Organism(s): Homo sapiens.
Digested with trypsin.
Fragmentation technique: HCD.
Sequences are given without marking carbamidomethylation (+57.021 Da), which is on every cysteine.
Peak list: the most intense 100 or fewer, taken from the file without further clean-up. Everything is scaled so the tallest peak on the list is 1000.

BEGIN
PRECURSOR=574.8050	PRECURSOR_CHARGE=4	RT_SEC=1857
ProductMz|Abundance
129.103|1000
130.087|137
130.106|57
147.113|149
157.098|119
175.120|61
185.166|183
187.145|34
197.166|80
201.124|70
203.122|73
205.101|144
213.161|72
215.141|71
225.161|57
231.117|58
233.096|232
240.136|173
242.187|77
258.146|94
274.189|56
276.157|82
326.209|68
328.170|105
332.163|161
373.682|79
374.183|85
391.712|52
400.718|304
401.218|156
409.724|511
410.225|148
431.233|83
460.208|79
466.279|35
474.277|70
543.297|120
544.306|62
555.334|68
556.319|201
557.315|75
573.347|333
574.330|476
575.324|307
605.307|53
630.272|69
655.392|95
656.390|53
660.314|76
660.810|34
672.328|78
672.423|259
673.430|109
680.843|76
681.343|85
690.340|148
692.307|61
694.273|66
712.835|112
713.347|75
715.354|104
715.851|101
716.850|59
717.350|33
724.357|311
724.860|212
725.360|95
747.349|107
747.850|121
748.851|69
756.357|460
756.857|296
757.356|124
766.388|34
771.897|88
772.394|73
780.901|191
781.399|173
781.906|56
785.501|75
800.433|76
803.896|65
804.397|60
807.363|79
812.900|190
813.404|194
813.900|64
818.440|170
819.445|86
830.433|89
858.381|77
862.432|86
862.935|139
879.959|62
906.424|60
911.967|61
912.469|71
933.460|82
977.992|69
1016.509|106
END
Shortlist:
- KLTMVVLSSEKM(+15.99)DEREKEK - near certain, 99%
Modified residues: oxidation on M12
Matched intensity: 71%
Bonds covered: 10 of 18
From protein: THO complex subunit 2 (THOC2, Q8NI27)
Position in protein: 312-330
Residues the ladder does not order: K1-L2, T3-M4, S9-M12, E14-K17
Matched peaks:
mz,ion
129.103,y1-H2O
130.087,y1-NH3
130.106,y1-H2O iso1
147.113,y1
185.166,int. VL-CO
187.145,int. LT-CO
201.124,int. LS
203.122,int. MV-CO
205.101,int. TM-CO
213.161,int. VL
215.141,int. LT
225.161,b2-NH3
231.117,int. MV
233.096,int. TM
242.187,b2
258.146,y2-H2O
276.157,y2
326.209,b3-NH3
332.163,int. TMV
400.718,y6-H2O^2
401.218,y6-H2O^2 iso1
409.724,y6^2
410.225,y6^2 iso1
431.233,int. TMVV
474.277,b4
555.334,b5-H2O
556.319,b5-NH3
655.392,b6-NH3
656.390,b6-NH3 iso1
660.314,y10-H2O^2
660.810,y10-H2O^2 iso1
672.423,b6
673.430,b6 iso1
680.843,y11-CH4SO^2
681.343,y11-CH4SO^2 iso1
712.835,y11^2
724.357,y12-CH4SO^2
724.860,y12-CH4SO^2 iso1
725.360,y12-CH4SO^2 iso2
747.349,y12-H2O^2
747.850,y12-NH3^2
756.357,y12^2
756.857,y12^2 iso1
757.356,y12^2 iso2
780.901,y13-CH4SO^2
781.399,y13-CH4SO^2 iso1
781.906,y13-CH4SO^2 iso2
785.501,b7
800.433,y6-H2O
803.896,y13-H2O^2
804.397,y13-H2O^2 iso1
812.900,y13^2
813.404,y13^2 iso1
813.900,y13^2 iso2
818.440,y6
819.445,y6 iso1
830.433,y14-CH4SO^2
862.432,y14^2
862.935,y14^2 iso1
911.967,y15^2
912.469,y15^2 iso1
933.460,y7
1016.509,y8-CH4SO